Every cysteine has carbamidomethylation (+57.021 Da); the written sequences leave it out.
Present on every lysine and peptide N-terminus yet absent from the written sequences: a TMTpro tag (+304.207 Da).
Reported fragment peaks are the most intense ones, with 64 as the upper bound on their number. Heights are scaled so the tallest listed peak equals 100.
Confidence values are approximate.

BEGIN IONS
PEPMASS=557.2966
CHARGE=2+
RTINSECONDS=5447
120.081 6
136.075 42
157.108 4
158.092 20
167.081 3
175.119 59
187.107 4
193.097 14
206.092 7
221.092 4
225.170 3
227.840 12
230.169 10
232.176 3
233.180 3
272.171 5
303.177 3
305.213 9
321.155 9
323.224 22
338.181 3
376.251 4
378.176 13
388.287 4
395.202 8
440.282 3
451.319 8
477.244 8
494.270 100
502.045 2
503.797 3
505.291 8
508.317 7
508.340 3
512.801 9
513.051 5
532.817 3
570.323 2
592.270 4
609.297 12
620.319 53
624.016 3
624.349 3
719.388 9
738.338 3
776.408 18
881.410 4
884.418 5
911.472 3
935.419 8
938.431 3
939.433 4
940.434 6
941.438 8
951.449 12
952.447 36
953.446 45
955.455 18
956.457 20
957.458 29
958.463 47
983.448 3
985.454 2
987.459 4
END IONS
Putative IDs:
#1 AEDVGYR 99%
Modified residues: only the fixed ones; Elemental formula: C42[13C]7H77N11[15N]2O16; Theoretical neutral mass: 1112.5787 Da; Precursor mass error: -0.0 ppm; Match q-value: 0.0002; Protein's organism: Homo sapiens; Measured neutral mass: 1112.579 Da
Peaks accounted for:
ion	m/z
Y immonium	136.075
y1-H2O	157.108
y1-NH3	158.092
y1	175.119
internal GY-CO	193.097
internal GY	221.092
intact tag	305.213
y2-NH3	321.155
y2	338.181
b1	376.251
y3-NH3	378.176
y3	395.202
y4-NH3	477.244
y4	494.270
b2	505.291
y5-NH3	592.270
y5	609.297
b3	620.319
b4	719.388
y6	738.338
b5	776.408

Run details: In terms of species, the sample is from Homo sapiens. Conditions of this sample: method: TMTpro 18-plex, Orbitrap HCD MS2. The enzyme used for digestion was trypsin. For these spectra the fragmentation method was HCD.